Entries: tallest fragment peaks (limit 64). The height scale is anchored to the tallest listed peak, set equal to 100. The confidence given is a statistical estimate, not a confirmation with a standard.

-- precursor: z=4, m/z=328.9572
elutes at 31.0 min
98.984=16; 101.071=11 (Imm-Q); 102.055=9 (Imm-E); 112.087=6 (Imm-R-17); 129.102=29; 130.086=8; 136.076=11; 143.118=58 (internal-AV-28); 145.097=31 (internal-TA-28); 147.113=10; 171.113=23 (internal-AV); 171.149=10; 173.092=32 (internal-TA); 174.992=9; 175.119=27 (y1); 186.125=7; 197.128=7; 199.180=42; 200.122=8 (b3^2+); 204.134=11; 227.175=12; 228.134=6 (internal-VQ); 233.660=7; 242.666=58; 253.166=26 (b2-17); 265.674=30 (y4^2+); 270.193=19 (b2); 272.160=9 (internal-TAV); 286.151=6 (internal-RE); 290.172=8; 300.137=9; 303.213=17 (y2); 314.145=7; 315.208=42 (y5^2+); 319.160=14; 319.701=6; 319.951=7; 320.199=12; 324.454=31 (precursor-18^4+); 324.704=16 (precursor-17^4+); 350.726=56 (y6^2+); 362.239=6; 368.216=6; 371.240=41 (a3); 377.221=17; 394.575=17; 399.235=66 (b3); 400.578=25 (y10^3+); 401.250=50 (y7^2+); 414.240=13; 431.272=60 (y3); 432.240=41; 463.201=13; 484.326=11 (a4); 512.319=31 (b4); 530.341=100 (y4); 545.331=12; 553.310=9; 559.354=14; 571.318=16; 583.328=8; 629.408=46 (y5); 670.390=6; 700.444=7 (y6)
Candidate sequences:
1. IRELTAVVQKR	very high
PTMs: none
Calculated monoisotopic mass: 1311.7987 Da
Precursor mass error: +0.8 ppm
Backbone bonds with an ion: 10 of 10
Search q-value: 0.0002
Protein: Small ribosomal subunit protein uS3 (RPS3, P23396)
Species: Homo sapiens
Residues the ladder does not order: none

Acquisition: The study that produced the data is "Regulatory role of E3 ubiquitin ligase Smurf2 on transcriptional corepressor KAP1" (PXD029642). organism=Homo sapiens. Sample conditions: strain: HEK293T; material: cells; genotype: FLAG-KAP1 overexpression. Digestion enzyme: trypsin. The spectra come from Q Exactive, and fragmentation was by HCD.